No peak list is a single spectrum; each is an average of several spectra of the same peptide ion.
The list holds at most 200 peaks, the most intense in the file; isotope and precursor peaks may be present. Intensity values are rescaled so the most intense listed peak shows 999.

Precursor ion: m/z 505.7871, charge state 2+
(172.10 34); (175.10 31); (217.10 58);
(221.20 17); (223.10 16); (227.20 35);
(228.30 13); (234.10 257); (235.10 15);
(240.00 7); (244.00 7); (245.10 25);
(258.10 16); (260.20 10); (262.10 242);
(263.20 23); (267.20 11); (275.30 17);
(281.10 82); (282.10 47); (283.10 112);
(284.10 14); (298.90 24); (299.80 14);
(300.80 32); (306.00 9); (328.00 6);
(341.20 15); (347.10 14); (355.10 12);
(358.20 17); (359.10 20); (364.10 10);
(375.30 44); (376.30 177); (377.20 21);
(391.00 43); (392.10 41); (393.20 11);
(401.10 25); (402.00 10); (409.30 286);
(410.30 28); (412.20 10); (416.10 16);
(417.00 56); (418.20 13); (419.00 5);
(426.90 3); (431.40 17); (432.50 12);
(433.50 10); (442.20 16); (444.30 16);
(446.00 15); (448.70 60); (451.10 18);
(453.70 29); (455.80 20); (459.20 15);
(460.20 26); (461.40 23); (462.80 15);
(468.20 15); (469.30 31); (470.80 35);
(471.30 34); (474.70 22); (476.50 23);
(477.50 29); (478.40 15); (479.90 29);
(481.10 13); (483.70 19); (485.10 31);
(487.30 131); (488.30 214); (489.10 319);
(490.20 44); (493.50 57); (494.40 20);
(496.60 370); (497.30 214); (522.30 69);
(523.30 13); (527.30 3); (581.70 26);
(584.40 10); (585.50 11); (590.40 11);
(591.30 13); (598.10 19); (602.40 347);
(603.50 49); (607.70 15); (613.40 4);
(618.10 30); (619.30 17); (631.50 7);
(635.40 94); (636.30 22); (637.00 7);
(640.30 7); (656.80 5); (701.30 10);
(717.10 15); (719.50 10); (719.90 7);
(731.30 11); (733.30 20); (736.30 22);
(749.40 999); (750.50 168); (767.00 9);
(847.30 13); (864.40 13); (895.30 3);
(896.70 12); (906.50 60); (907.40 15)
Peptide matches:
#1 NFFIITQK, very strong, 99%
Modifications: none | Matched intensity: 58% | Organism: Schizosaccharomyces pombe
Fragment matches: a2 = 234.10, b2-NH3 = 245.10, b2 = 262.10, y6^2+ = 375.30, y3 = 376.30, y3 iso1 = 377.20, b3 = 409.30, b3 iso1 = 410.30, y4-H2O = 471.30, y4 = 489.10, y4 iso1 = 490.20, precursor-H2O^2+ = 496.60, b4 = 522.30, b4 iso1 = 523.30, y5 = 602.40, y5 iso1 = 603.50, b5 = 635.40, b5 iso1 = 636.30, y6 = 749.40, y6 iso1 = 750.50

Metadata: The sample under study is from Schizosaccharomyces pombe. These are CID spectra. MS2 resolution: low (0.5 m/z tolerance).